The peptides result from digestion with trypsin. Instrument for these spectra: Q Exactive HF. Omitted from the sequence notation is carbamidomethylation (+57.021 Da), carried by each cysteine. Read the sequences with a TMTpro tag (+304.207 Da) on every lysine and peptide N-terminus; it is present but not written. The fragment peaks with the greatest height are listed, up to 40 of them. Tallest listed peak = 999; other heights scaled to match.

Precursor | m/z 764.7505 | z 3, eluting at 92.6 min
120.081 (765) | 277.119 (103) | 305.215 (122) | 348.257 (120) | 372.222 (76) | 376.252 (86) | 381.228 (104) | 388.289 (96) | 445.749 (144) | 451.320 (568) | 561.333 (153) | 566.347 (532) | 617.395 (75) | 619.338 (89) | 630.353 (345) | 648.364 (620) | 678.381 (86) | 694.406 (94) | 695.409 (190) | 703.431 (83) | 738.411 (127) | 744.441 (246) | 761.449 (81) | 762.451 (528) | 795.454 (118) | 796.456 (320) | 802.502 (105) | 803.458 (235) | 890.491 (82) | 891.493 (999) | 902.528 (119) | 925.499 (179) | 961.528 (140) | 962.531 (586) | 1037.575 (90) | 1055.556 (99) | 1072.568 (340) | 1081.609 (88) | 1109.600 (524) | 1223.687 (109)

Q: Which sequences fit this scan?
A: AANSLEAFIFETQDK
ID confidence: 99%
Alternatives: nothing close

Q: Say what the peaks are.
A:
mz,ion
451.32,y1
566.35,y2
694.41,y3
795.45,y4
376.25,b1
561.33,b3
648.36,b4
761.45,b5
890.49,b6
961.53,b7
630.35,b4-H2O
348.26,a1
120.08,F immonium
305.22,intact tag

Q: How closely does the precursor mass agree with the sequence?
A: Calculated m/z: 764.7504; error: +0.1 ppm.

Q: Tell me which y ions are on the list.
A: y1, y2, y3 and y4.